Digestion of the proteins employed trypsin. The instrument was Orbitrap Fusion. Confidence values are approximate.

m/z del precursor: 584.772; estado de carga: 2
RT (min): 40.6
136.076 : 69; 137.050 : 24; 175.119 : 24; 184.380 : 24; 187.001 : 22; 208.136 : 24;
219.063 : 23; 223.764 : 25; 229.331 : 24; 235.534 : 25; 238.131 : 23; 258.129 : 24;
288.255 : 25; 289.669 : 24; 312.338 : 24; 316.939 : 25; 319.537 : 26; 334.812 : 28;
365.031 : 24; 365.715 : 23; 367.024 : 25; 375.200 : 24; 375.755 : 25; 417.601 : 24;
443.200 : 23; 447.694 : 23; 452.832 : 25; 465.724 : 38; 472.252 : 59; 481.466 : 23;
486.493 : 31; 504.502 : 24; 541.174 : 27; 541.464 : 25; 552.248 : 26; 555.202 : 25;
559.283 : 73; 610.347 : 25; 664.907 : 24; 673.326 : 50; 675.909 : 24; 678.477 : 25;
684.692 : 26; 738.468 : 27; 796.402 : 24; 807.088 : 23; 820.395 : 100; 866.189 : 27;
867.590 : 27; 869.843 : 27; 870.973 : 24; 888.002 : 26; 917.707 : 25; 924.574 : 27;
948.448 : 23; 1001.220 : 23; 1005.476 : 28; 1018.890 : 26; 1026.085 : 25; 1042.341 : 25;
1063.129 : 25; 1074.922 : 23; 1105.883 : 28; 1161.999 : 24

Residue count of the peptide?
The peptide has 10 residues.

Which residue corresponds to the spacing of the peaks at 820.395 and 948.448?
It works out to 128.053, which fits glutamine (Q) (residue mass 128.059).

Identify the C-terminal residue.
Arginine, i.e. R.

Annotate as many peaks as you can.
175.119  y1 +R
375.200  y3 +AE
472.252  y4 +P
559.283  y5 +S
673.326  y6 +N
820.395  y7 +F
948.448  y8 +Q
1005.476  y9 +G
465.724  y8-H2O++
136.076  immonium Y

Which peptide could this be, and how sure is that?
YGQFNSPAER
Chance of being right: 0.99
Runners-up: none in contention